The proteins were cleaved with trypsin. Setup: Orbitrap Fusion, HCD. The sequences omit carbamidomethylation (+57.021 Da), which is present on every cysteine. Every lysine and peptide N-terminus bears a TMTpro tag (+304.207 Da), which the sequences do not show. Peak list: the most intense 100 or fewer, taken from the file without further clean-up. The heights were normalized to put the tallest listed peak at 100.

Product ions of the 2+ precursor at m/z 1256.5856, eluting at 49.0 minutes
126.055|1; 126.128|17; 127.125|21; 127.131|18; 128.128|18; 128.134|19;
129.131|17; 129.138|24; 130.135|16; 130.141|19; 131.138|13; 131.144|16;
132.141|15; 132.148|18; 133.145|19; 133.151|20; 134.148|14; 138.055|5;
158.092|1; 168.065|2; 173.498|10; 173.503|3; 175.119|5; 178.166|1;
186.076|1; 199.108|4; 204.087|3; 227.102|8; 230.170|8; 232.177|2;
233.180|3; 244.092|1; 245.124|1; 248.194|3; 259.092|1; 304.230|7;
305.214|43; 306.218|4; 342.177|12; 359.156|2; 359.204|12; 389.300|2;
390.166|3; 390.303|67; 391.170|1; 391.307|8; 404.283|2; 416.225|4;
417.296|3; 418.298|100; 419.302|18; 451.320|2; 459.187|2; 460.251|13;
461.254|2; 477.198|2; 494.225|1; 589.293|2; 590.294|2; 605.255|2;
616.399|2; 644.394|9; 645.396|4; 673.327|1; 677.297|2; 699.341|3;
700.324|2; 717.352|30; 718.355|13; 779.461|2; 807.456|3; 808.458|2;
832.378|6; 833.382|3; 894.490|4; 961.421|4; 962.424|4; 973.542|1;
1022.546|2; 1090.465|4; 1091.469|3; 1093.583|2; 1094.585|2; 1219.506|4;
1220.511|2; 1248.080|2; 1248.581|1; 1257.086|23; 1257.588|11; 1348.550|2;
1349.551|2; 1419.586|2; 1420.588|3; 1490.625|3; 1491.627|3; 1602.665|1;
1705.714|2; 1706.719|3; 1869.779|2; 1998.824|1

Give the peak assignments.
175.119 y1 +R, 359.204 y3 +PS, 460.251 y4 +T, 589.293 y5 +E, 717.352 y6 +Q, 832.378 y7 +D, 961.421 y8 +E, 1090.465 y9 +E, 1219.506 y10 +E, 1348.550 y11 +E, 1419.586 y12 +A, 1490.625 y13 +A, 1705.714 y15 +SQ, 418.298 b1 +L, 644.394 b3 +PE, 807.456 b4 +Y, 894.490 b5 +S, 1022.546 b6 +Q, 1093.583 b7 +A, 158.092 y1-17, 245.124 y2-17, 342.177 y3-17, 699.341 y6-18, 700.324 y6-17, 390.303 a1, 616.399 a3, 779.461 a4, 1248.080 p-17(2+), 199.108 int(TP), 227.102 int(PE), 244.092 int(DQ), 259.092 int(EE), 359.156 int(QET), 390.166 int(PEY), 477.198 int(PEYS), 605.255 int(PEYSQ), 305.214 tag ion, 126.128 tag reporter, 127.125 tag reporter, 127.131 tag reporter, 128.128 tag reporter, 128.134 tag reporter, 129.131 tag reporter, 129.138 tag reporter, 130.135 tag reporter, 130.141 tag reporter, 131.138 tag reporter, 131.144 tag reporter, 132.141 tag reporter, 132.148 tag reporter, 133.145 tag reporter, 133.151 tag reporter, 134.148 tag reporter, 306.218 tag ion iso1, 391.170 int(PEY) iso1, 391.307 a1 iso1, 419.302 b1 iso1, 461.254 y4 iso1, 590.294 y5 iso1, 645.396 b3 iso1, 718.355 y6 iso1, 808.458 b4 iso1, 833.382 y7 iso1, 962.424 y8 iso1, 1091.469 y9 iso1, 1094.585 b7 iso1, 1220.511 y10 iso1, 1248.581 p-17(2+) iso1, 1349.551 y11 iso1, 1420.588 y12 iso1, 1491.627 y13 iso1, 1706.719 y15 iso1

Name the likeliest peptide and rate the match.
LPEYSQAAEEEEDQETPSR 99%

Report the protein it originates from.
Apoptotic chromatin condensation inducer in the nucleus (Acin1, E9PST5), residues 238 to 256.